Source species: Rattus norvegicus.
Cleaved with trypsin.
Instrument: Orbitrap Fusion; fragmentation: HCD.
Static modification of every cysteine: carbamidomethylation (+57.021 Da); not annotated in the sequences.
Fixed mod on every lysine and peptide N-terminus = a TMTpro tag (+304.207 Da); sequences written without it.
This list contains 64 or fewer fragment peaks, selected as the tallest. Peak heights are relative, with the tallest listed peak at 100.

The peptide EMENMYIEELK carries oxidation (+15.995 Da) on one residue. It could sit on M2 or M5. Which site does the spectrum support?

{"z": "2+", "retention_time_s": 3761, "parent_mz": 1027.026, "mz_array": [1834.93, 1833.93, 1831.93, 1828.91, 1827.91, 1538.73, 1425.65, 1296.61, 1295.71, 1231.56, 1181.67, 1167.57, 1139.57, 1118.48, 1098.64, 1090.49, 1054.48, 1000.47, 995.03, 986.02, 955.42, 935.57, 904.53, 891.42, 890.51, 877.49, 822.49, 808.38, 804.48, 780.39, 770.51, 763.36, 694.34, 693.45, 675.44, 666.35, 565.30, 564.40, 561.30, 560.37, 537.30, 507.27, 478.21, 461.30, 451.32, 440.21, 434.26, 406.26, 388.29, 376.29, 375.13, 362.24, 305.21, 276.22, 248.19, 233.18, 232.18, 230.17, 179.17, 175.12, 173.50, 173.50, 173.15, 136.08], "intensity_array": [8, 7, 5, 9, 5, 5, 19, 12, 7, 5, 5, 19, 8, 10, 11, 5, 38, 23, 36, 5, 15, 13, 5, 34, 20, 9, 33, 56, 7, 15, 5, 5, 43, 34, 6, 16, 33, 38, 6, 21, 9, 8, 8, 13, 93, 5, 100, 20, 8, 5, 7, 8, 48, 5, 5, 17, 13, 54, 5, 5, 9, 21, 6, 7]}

The modification resides on M5; written in full, EMENM[Oxidation]YIEELK. The evidence from b2+ at 565.30, b3+ at 694.34 and b4+ at 808.38 fits M5 and not M2.

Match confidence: near certain
Fragment assignments: [(451.32, "y1+ +K"), (564.40, "y2+ +L"), (693.45, "y3+ +E"), (822.49, "y4+ +E"), (935.57, "y5+ +I"), (1098.64, "y6+ +Y"), (434.26, "b1+ +E"), (565.30, "b2+ +M"), (694.34, "b3+ +E"), (808.38, "b4+ +N"), (955.42, "b5+ +M[Oxidation]"), (1118.48, "b6+ +Y"), (1231.56, "b7+ +I"), (675.44, "y3-H2O+"), (804.48, "y4-H2O+"), (1181.67, "y7-CH4SO+"), (1295.71, "y8-CH4SO+"), (891.42, "b5-CH4SO+"), (1054.48, "b6-CH4SO+"), (1167.57, "b7-CH4SO+"), (1296.61, "b8-CH4SO+"), (1425.65, "b9-CH4SO+"), (1538.73, "b10-CH4SO+"), (406.26, "a1+"), (537.30, "a2+"), (666.35, "a3+"), (780.39, "a4+"), (1090.49, "a6+"), (995.03, "p-CH4SO++"), (375.13, "int MEN"), (136.08, "imm(Y)"), (305.21, "cleaved tag")]